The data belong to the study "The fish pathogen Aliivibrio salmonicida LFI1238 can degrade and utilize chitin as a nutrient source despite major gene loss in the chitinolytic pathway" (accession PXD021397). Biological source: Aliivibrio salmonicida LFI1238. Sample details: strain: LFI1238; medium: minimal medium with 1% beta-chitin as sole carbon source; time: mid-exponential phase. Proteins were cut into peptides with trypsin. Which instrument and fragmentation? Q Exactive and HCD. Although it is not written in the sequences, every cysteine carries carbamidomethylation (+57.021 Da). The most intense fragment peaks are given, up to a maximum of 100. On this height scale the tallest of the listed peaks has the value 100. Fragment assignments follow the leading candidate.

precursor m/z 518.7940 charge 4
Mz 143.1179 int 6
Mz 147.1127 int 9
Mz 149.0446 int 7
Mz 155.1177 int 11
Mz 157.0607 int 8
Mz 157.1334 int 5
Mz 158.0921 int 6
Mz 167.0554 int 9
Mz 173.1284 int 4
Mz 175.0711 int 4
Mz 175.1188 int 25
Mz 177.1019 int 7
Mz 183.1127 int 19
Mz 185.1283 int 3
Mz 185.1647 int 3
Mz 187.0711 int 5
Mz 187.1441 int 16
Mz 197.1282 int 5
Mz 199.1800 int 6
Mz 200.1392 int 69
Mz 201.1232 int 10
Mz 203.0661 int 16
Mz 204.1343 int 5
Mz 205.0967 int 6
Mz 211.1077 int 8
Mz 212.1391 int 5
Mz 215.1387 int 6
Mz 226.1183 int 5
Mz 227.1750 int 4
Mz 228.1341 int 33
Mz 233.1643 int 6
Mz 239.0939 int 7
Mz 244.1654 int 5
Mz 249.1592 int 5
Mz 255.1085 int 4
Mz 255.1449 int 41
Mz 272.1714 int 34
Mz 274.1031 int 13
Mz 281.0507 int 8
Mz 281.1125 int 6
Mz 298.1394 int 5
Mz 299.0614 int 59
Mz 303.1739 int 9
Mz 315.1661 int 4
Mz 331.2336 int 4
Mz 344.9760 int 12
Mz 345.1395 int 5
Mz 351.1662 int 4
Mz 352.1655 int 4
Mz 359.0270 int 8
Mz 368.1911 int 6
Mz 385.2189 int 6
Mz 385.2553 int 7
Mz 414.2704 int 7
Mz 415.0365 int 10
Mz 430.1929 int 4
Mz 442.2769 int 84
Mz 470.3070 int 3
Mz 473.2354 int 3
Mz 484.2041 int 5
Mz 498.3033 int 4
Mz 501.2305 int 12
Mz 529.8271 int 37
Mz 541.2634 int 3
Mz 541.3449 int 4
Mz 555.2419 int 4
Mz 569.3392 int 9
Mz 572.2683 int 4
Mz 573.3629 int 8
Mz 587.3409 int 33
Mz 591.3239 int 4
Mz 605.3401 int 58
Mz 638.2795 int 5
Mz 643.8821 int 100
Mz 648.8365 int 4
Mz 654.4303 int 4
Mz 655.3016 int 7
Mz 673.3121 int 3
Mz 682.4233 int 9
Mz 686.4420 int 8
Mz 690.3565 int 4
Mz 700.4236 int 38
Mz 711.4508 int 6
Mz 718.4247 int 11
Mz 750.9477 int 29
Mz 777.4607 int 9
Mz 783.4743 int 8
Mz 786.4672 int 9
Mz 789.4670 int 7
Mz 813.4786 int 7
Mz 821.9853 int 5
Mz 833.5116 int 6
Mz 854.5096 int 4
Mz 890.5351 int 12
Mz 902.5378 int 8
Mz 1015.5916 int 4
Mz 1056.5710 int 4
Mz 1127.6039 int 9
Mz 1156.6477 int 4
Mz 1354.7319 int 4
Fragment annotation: [(175.1188, "y1+"), (272.1714, "y2+"), (385.2553, "y3+"), (442.2769, "y4+"), (605.3401, "y5+"), (303.1739, "y5++"), (718.4247, "y6+"), (789.4670, "y7+"), (902.5378, "y8+"), (529.8271, "y9++"), (587.3409, "y10++"), (643.8821, "y11++"), (700.4236, "y12++"), (750.9477, "y13++"), (786.4672, "y14++"), (821.9853, "y15++"), (228.1341, "b2+"), (315.1661, "b3+"), (430.1929, "b4+"), (501.2305, "b5+"), (572.2683, "b6+"), (673.3121, "b7+"), (1354.7319, "b13+"), (158.0921, "y1-NH3+"), (255.1449, "y2-NH3+"), (1156.6477, "y10-NH3+"), (777.4607, "y14-H2O++"), (813.4786, "y15-NH3++"), (211.1077, "b2-NH3+"), (298.1394, "b3-NH3+"), (484.2041, "b5-NH3+"), (555.2419, "b6-NH3+"), (655.3016, "b7-H2O+"), (200.1392, "a2+"), (473.2354, "a5+"), (157.1334, "internal LA-CO"), (173.1284, "internal LS-CO"), (175.0711, "internal SD-CO"), (183.1127, "internal LS-H2O"), (185.1283, "internal LA"), (187.0711, "internal DA"), (187.1441, "internal TI-CO"), (197.1282, "internal TI-H2O"), (199.1800, "internal II-CO"), (201.1232, "internal LS"), (203.0661, "internal SD"), (215.1387, "internal TI"), (227.1750, "internal II"), (274.1031, "internal SDA"), (345.1395, "internal SDAA"), (385.2189, "internal IDR"), (498.3033, "internal IIDR")]
Best match: NLSDAATIIDRLAIYGLPR - firm, 99%
Elemental formula: C92H154N26O28
Mass error: +2.1 ppm
Cleavages seen: 17 of 18